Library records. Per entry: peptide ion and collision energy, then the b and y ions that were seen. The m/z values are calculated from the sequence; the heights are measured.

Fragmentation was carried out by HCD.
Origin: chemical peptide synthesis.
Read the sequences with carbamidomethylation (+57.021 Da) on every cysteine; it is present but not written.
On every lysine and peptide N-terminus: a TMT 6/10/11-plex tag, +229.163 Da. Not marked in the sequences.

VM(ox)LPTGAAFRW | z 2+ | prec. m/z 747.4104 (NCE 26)
- 205.097	5% y1
- 329.239	75% b1
- 361.198	4% y2
- 476.274	29% b2
- 508.267	5% y3
- 579.304	5% y4
- 589.358	52% b3
- 645.366	100% b10^2
- 707.362	11% y6
- 787.459	7% b5
- 808.410	4% y7
- 844.480	7% b6
- 905.463	84% y8
- 915.517	20% b7
- 986.554	25% b8
- 1018.547	20% y9
- 1133.623	15% b9
- 1165.582	36% y10

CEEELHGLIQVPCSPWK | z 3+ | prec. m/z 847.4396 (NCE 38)
- 330.208	3% y3^2
- 376.276	33% y1
- 390.201	2% b1
- 502.265	3% y6^2
- 514.239	39% b6^2
- 519.243	2% b2
- 542.750	100% b7^2
- 562.355	5% y2
- 599.292	35% b8^2
- 648.286	5% b3
- 655.834	12% b9^2
- 659.408	28% y3
- 719.864	10% b10^2
- 746.440	14% y4
- 777.329	23% b4
- 890.413	32% b5
- 906.471	5% y5
- 1003.523	34% y6
- 1027.472	4% b6
- 1084.493	3% b7
- 1102.592	3% y7

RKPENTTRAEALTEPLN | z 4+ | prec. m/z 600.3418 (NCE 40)
- 133.061	65% y1
- 246.145	5% y2
- 343.198	8% y3
- 361.894	3% b5^3
- 372.268	6% b2^2
- 386.271	6% b1
- 481.293	5% b8^3
- 485.316	10% b4^2
- 547.986	33% b10^3
- 571.665	18% b11^3
- 609.360	29% b12^3
- 643.042	37% b13^3
- 643.385	33% b7^2
- 686.057	100% b14^3
- 718.407	27% b15^3
- 821.475	15% b10^2
- 856.994	9% b11^2
- 913.536	8% b12^2
- 964.060	8% b13^2
- 1028.581	15% b14^2